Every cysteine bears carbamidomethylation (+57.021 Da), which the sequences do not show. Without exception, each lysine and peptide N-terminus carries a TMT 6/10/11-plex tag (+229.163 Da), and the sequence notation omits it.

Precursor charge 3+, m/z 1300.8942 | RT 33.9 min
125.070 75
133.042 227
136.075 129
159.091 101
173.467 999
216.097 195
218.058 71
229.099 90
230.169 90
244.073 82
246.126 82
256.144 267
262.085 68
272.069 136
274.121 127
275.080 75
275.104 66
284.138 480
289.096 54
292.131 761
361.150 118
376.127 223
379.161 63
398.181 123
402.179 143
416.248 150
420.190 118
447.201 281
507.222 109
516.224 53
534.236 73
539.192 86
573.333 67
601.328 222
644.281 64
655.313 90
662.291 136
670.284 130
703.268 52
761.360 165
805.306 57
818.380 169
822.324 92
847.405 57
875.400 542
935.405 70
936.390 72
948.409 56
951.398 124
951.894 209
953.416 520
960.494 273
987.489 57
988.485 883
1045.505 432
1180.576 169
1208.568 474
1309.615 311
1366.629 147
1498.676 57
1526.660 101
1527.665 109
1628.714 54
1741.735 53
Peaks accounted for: 292.131 y2, 420.190 y3, 507.222 y4, 670.284 y5, 953.416 y7, 416.248 b1, 601.328 b3, 761.360 b4, 818.380 b5, 875.400 b6, 988.485 b7, 1045.505 b8, 1208.568 b9, 1309.615 b10, 1366.629 b11, 1526.660 b12, 274.121 y2-H2O, 402.179 y3-H2O, 935.405 y7-H2O, 936.390 y7-NH3, 573.333 a3, 847.405 a6, 960.494 a7, 1180.576 a9, 1498.676 a12, 216.097 TN internal, 218.058 CG internal, 244.073 CT-H2O internal, 256.144 PW-CO internal, 262.085 CT internal, 275.080 NC internal, 284.138 PW internal, 289.096 QC internal, 361.150 YSQ-H2O internal, 376.127 CTN internal, 379.161 YSQ internal, 398.181 NPW internal, 447.201 PWY internal, 534.236 PWYS internal, 539.192 YSQC internal, 662.291 PWYSQ internal, 822.324 PWYSQC internal, 133.042 imm(C(cam)), 136.075 imm(Y), 159.091 imm(W), 230.169 cleaved tag, 1527.665 b12 isotope
Interpretation: WGQCGGIGYTGCTNCVAGTTCTELNPWYSQCL
Match confidence: 99%
Calculated monoisotopic mass: 3899.6673 Da
Precursor mass error: -1.7 ppm
Share of listed intensity explained: 80%
Cleavages seen: 16 of 31
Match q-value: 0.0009
Residues whose order the peaks leave open: G2-Q3, T13-N25, P26-W27, C31-L32

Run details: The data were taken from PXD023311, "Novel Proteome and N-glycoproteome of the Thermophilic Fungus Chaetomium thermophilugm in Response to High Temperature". Taxon: Thermochaetoides thermophila. Experimental condition: strain: CGMCC 3.17990; material: mycelium; medium: CCM medium; time: 3 days growth; temperature: 30, 50 and 55 °C mixed in one TMT set; fraction: 11. Proteins were cut into peptides with trypsin. Fragmentation by HCD; spectra measured on Q Exactive Plus.